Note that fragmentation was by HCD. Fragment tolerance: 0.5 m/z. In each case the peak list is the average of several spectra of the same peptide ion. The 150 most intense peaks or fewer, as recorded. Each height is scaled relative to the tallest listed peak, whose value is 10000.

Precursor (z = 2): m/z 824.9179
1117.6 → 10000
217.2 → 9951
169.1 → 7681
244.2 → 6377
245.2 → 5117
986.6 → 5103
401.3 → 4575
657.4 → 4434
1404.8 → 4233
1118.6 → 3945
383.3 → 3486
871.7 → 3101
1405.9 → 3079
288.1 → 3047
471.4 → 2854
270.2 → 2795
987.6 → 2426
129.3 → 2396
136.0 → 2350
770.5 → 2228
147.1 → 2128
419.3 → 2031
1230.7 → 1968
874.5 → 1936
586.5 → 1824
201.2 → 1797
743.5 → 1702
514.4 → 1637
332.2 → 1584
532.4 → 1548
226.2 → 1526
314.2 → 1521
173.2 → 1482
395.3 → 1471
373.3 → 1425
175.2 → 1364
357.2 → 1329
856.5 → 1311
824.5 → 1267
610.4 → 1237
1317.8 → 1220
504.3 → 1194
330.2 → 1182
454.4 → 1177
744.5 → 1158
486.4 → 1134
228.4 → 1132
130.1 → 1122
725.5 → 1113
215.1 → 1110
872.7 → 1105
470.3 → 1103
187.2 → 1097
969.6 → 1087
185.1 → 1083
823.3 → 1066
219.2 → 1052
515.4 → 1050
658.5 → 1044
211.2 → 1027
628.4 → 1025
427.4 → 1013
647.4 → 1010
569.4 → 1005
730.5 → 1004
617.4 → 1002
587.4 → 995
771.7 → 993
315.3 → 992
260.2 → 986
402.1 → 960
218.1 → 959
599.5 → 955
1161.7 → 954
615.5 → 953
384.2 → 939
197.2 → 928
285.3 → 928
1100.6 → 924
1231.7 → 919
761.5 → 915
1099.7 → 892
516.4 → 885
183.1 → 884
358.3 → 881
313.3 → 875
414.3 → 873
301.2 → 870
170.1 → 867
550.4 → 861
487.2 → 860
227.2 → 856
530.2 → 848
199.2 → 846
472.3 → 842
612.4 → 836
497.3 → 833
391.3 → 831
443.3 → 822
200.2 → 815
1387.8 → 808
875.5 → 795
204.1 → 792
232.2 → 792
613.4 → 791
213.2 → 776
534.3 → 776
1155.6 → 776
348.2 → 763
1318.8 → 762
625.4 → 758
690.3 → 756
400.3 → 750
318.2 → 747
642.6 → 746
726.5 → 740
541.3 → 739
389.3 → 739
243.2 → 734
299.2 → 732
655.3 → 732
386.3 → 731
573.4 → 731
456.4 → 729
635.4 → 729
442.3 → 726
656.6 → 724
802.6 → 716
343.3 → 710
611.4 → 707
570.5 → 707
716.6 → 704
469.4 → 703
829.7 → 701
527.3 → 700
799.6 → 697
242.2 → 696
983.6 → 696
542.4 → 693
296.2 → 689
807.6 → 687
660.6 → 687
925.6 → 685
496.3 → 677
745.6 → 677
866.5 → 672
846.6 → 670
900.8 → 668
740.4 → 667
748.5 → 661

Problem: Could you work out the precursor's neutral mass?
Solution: 1647.821 Da = 2 × (m/z − 1.00728).

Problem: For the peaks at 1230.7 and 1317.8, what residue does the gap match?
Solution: Observed difference: 87.1. Matching residue: serine (S). Residue mass: 87.0.

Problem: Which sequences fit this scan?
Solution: IMSSIMDTIADNLPK (near certain, 99%)

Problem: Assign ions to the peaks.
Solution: y10 = 1117.6; a2 = 217.2; y2 = 244.2; y9 = 986.6; b4-H2O = 401.3; y6 = 657.4; y13 = 1404.8; y10 isotope = 1118.6; y8 = 871.7; y13 isotope = 1405.9; y4 = 471.4; y9 isotope = 987.6; y7 = 770.5; y1 = 147.1; b4 = 419.3; y11 = 1230.7; y5 = 586.5; b5-H2O = 514.4; b3 = 332.2; b5 = 532.4; b3-H2O = 314.2; y3 = 357.2; y12 = 1317.8; a5 = 504.3; y4-NH3 = 454.4; y8 isotope = 872.7; y9-NH3 = 969.6; y6 isotope = 658.5; y5-NH3 = 569.4; y7 isotope = 771.7; b4-H2O isotope = 402.1; y10-NH3 = 1100.6; y11 isotope = 1231.7; y10-H2O = 1099.7; y4 isotope = 472.3; a4 = 391.3; y13-NH3 or b13-H2O = 1387.8; y12 isotope = 1318.8; a6 = 635.4

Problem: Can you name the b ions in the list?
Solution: b3, b4 and b5.

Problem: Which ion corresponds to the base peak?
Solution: Identity of m/z 1117.6: y10 - the last 10 residues (MDTIADNLPK), charge 1+.